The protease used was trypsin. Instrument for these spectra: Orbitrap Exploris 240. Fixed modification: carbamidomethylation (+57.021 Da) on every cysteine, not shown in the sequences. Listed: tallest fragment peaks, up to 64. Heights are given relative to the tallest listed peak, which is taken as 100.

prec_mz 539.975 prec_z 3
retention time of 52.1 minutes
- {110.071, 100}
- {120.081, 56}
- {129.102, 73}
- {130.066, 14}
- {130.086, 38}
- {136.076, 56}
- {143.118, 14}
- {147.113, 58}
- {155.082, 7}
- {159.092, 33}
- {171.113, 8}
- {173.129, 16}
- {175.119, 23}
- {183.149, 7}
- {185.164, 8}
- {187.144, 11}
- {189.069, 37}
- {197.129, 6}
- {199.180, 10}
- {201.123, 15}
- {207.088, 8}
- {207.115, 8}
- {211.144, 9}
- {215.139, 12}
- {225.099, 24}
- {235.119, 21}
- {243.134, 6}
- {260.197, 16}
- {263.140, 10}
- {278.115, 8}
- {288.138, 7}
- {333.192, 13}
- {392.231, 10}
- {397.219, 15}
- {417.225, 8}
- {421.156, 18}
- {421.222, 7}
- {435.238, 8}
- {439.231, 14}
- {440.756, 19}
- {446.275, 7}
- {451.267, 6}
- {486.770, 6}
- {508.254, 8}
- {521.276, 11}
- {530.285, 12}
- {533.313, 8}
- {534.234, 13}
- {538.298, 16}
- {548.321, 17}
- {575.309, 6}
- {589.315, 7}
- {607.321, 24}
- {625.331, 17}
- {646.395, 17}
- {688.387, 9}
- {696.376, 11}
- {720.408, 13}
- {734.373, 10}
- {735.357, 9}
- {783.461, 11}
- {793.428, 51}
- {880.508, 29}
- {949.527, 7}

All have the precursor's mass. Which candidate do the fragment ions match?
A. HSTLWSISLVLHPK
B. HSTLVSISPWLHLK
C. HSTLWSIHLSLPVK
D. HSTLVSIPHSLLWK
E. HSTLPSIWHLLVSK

Selected: D, HSTLVSIPHSLLWK. Matched b and y fragment ions: 3 for A, 8 for B, 4 for C, 14 for D and 3 for E.

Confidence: confident
Labelled peaks: y(1) +K at 147.113; y(2) +W at 333.192; y(3) +L at 446.275; y(5) +SL at 646.395; y(6) +H at 783.461; y(6)²⁺ at 392.231; y(7) +P at 880.508; y(7)²⁺ at 440.756; b(2) +HS at 225.099; b(4) +TL at 439.231; b(5) +V at 538.298; b(6) +S at 625.331; b(9)²⁺ +IPH at 486.770; b(10)²⁺ +S at 530.285; y(1)-H2O at 129.102; y(1)-NH3 at 130.086; b(2)-H2O at 207.088; b(4)-H2O at 421.222; b(6)-H2O at 607.321; b(7)-H2O at 720.408; b(10)-H2O²⁺ at 521.276; int(SI-CO) at 173.129; int(IP-CO) at 183.149; int(TL-CO) at 187.144; int(TL-H2O) at 197.129; int(SI) at 201.123; int(IP) at 211.144; int(TL) at 215.139; int(PH) at 235.119; int(SIPH) at 435.238; int(HSLL) at 451.267; int(PHSLL) at 548.321; immonium H at 110.071; immonium W at 159.092
Probable second peptide in the scan: MGVPYCILK, charge 2, m/z 540.78; its peaks: b(2) at 189.069; y(2) at 260.197; b(3) at 288.138; y(4) at 533.313; y(5) at 696.376; y(6) at 793.428